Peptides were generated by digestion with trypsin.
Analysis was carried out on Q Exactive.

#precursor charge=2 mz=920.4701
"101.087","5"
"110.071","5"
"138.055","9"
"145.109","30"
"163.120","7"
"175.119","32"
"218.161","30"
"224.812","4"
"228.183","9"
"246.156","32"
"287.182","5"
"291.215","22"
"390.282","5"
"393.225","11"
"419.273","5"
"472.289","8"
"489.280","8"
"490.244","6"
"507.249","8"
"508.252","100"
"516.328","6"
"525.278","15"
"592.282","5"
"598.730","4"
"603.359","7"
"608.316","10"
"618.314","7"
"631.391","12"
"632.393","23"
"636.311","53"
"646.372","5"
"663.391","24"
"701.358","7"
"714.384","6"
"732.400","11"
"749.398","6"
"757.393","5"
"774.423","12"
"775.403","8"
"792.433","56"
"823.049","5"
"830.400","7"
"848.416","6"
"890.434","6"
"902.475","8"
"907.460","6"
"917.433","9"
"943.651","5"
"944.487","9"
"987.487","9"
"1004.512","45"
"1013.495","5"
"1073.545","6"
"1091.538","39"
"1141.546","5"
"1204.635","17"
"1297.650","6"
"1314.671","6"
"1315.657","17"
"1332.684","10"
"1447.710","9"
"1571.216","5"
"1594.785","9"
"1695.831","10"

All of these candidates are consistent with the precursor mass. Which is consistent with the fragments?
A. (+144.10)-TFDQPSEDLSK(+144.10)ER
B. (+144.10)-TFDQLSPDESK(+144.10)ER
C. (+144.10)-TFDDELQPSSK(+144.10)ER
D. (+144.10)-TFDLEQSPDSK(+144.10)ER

Option B: (+144.10)-TFDQLSPDESK(+144.10)ER.

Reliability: very high
What each peak is:
b(3) 508.252
y(5) 792.433
b(4) 636.311
y(7) 1004.512
y(8) 1091.538
b(1) 246.156
y(1) 175.119
a(1) 218.161
whole tag 145.109
y(4) 663.391
y(10)-NH3 1315.657
y(9) 1204.635
y(5)-H2O 774.423
b(2) 393.225
a(4) 608.316
y(10) 1332.684
y(7)-NH3 987.487
y(11) 1447.710
y(12) 1594.785
y(5)-NH3 775.403
int ESK(+144.10) 489.280
int PDESK(+144.10)E 830.400
int PDESK(+144.10) 701.358
b(5) 749.398
y(6) 907.460
y(10)-H2O 1314.671
b(3)-H2O 490.244
y(6)-NH3 890.434